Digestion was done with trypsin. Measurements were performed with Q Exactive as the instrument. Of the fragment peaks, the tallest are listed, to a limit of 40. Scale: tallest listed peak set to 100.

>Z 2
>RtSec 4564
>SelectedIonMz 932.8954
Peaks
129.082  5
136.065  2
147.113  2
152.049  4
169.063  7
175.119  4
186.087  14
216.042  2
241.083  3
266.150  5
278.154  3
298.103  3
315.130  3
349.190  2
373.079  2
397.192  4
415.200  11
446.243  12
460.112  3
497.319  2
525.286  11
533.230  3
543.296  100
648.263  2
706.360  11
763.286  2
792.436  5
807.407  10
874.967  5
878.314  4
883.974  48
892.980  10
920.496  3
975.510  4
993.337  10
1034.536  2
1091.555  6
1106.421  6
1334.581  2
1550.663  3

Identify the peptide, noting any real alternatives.
GQESEY(ph)GNITYPPAMK, 90%; or GQES(ph)EYGNITYPPAMK, 5%
The doubt is over which residue is modified.

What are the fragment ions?
y1 147.113; b2-NH3 169.063; b2 186.087; immonium Y(ph) 216.042; internal PPA 266.150; y2 278.154; b3-NH3 298.103; b3 315.130; y3 349.190; internal EY(ph) 373.079; internal PPAM 397.192; y4 446.243; internal SEY(ph) 460.112; y5 543.296; y6 706.360; y7 807.407; y8 920.496; y9 1034.536; y10 1091.555; y11 1334.581; y13 1550.663